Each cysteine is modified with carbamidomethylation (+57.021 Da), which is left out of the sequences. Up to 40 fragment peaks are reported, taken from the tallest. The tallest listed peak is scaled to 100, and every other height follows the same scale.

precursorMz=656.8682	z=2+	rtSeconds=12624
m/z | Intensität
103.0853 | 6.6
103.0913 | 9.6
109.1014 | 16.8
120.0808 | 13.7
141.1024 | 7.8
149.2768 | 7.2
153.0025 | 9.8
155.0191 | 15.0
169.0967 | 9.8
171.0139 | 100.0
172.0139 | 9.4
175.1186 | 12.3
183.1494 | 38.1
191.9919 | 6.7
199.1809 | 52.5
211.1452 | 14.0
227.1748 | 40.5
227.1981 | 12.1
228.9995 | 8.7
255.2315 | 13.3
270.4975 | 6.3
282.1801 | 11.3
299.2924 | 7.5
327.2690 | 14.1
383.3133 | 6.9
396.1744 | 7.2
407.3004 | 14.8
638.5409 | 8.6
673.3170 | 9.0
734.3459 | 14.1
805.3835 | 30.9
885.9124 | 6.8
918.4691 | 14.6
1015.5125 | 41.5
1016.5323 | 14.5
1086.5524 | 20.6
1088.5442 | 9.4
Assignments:
y1+	175.1186
y6+	734.3459
y7+	805.3835
y8+	918.4691
y9+	1015.5125
y10+	1086.5524
b2+	227.1748
a2+	199.1809
internal LAP	282.1801
Proposed sequence: LLAPIAMEEGLR, probability 99%
PTMs: none | Calculated monoisotopic mass: 1311.7221 Da | Bond coverage: 6 of 11 | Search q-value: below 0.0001 | Protein match: Elongation factor Tu (tuf1, Q79G84) | Position in protein: 365-376 | Residues the ladder does not order: M7-L11

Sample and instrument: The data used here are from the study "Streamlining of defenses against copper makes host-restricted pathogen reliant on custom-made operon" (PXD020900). Sample species: Bordetella bronchiseptica. Conditions of this sample: material: cells; medium: Stainer-Scholte medium. The digesting enzyme was trypsin. Which instrument? Q Exactive.